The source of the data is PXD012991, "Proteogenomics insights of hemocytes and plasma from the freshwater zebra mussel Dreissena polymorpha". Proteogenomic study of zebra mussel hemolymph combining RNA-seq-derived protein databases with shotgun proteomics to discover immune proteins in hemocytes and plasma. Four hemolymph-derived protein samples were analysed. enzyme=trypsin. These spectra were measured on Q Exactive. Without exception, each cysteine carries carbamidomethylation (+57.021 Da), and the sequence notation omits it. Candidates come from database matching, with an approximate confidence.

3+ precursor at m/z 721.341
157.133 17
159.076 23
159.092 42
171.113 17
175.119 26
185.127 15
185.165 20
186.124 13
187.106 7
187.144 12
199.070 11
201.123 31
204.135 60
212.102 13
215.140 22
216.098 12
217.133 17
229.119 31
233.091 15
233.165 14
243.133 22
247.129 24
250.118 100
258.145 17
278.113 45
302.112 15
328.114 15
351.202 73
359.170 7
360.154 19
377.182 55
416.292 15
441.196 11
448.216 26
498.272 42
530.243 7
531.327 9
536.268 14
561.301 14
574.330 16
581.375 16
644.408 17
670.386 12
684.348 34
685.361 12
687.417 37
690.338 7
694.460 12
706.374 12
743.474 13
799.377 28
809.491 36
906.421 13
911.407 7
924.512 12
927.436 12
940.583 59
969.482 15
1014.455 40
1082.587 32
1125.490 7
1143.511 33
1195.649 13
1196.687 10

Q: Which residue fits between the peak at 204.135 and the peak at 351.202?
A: The gap amounts to 147.067; the matching residue is phenylalanine (F) at residue mass 147.068.

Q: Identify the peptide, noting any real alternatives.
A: NYVALEDTLESQDWFFGK [0.99]

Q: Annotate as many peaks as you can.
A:
ion	m/z
a2	250.118
y3	351.202
y2	204.135
b3	377.182
b2	278.113
y4	498.272
immonium W	159.092
y8	1014.455
y5	684.348
y9	1143.511
y6	799.377
b4	448.216
internal-LE	243.133
internal-TL	215.140
b3-17	360.154
internal-VA	171.113
internal-AL-28	157.133
internal-AL	185.127
internal-DW	302.112
b5	561.301
y2-18	186.124
b8	906.421
internal-TL-28	187.144
y7	927.436
internal-SQ	216.098
b3-18	359.170
y9-18	1125.490
y2-17	187.106
b6	690.338

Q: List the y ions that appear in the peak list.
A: y2, y3, y4, y5, y6, y7, y8 and y9.